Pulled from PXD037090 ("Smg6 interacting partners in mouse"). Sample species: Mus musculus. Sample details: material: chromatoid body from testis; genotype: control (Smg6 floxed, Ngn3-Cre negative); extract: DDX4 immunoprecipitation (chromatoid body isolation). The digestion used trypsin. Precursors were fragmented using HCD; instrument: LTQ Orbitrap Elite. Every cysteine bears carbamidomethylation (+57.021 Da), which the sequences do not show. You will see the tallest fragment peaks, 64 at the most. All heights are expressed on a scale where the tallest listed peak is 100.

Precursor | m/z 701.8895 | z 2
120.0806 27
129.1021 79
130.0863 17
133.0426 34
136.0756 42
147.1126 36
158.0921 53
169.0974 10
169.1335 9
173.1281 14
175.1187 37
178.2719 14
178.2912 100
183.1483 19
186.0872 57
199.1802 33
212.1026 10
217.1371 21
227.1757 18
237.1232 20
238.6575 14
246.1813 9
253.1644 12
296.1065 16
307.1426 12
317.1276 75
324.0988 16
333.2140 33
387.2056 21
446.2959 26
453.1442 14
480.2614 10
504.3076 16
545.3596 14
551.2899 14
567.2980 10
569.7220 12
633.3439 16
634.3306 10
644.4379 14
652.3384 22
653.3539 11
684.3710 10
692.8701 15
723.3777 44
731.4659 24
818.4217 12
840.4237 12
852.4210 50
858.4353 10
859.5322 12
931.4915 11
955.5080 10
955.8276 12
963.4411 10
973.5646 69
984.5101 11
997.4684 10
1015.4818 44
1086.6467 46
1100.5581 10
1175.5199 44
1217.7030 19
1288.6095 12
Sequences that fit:
* NAMLNQSVVLSVK: 99%
Molecular formula: C60H107N17O19S; Theoretical neutral mass: 1401.7650 Da; Mass error: -0.4 ppm; From protein: Tudor domain-containing protein 1 (Tdrd1, Q99MV1); Protein positions: 1069-1081; Organism: Mus musculus
Annotated peaks: 147.1126 y1, 246.1813 y2, 333.2140 y3, 446.2959 y4, 545.3596 y5, 644.4379 y6, 731.4659 y7, 859.5322 y8, 973.5646 y9, 1086.6467 y10, 1217.7030 y11, 186.0872 b2, 317.1276 b3, 129.1021 y1-H2O, 130.0863 y1-NH3, 158.0921 a2